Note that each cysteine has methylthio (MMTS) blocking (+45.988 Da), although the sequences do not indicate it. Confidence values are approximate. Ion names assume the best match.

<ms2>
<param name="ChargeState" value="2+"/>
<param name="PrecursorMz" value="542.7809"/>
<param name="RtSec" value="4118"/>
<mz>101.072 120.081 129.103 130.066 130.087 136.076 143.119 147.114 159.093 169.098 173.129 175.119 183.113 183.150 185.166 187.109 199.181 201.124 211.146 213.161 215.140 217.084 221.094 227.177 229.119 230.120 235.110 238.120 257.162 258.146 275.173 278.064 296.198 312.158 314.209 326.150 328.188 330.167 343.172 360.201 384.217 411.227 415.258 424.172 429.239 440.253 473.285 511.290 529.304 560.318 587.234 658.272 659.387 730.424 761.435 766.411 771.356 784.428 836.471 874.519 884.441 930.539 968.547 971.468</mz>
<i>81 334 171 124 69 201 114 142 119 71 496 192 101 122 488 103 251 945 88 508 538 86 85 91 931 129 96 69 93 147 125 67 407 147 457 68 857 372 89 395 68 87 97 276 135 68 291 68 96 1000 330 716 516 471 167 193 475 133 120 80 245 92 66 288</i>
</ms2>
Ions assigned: b2+ (201.12), y5+ (658.27), a2+ (173.13), y6+ (771.36), b3+ (314.21), b3-H2O+ (296.20), y4+ (587.23), y8+ (971.47), y3+ (424.17), y7+ (884.44), Imm-Y (136.08), y1-H2O+ (129.10), y2-NH3+ (258.15), y1+ (147.11), y2+ (275.17), b2-H2O+ (183.11), y2-H2O+ (257.16), Imm-Q (101.07), y1-NH3+ (130.09)
Interpretation: LSLLAYCQK (confident)
Modified residues: only the fixed ones
Elemental formula: C48H81N11O13S2
Calculated monoisotopic mass: 1083.5457 Da
Mass error: +1.4 ppm
Share of listed intensity explained: 36%
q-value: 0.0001
Measured neutral mass: 1083.547 Da

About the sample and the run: Derived from Saccharomyces cerevisiae. Experimental condition: material: mitochondria; method: Orbitrap Exploris 480, DDA positive mode. Cleavage enzyme: trypsin.